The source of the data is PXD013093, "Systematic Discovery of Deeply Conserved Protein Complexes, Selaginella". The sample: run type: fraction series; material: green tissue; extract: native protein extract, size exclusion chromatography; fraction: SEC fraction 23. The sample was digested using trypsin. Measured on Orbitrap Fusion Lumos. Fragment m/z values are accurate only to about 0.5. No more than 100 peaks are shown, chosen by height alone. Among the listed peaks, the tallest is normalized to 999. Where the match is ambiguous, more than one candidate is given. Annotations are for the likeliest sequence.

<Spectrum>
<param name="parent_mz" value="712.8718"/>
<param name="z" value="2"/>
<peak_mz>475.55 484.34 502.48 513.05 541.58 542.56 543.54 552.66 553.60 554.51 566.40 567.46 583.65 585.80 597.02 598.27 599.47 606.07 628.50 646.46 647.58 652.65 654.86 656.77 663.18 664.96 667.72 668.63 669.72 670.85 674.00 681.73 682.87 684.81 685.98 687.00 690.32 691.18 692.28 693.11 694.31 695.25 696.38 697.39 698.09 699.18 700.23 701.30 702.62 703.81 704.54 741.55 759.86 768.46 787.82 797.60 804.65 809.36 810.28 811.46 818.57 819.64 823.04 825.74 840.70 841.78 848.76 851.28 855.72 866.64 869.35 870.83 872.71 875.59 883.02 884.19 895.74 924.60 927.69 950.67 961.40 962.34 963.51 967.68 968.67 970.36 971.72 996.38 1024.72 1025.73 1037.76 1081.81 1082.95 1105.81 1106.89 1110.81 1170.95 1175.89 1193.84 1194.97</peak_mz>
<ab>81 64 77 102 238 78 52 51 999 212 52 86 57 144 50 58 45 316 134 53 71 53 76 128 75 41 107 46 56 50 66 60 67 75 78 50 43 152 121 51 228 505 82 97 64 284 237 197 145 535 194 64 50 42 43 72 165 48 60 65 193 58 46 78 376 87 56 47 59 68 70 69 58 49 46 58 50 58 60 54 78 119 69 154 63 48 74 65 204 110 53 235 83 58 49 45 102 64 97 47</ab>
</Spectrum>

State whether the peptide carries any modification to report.
None to report.

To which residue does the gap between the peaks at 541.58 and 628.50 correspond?
Gap 86.92: serine (S), residue mass 87.03.

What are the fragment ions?
y5 = 541.58; y6 = 628.50; y8 = 840.70; y9 = 927.69; y10 = 1024.72; y10(2+) = 513.05; y11 = 1081.81; y12(2+) = 606.07; y13(2+) = 656.77; b8 = 797.60; b12 = 1193.84; b6-H2O = 567.46; b9-H2O = 866.64; parent-H2O(2+) = 703.81; y5 isotope = 542.56; y8 isotope = 841.78; y10 isotope = 1025.73; y11 isotope = 1082.95; b12 isotope = 1194.97

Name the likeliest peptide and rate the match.
1. LTEGPSPDSPLVGR - 0.99

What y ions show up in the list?
y5, y6, y8, y9, y10, y11, y12 and y13.

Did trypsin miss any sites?
There are none.

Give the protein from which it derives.
Dirigent protein (SELMODRAFT_59090, D8RV64), residues 47 to 60.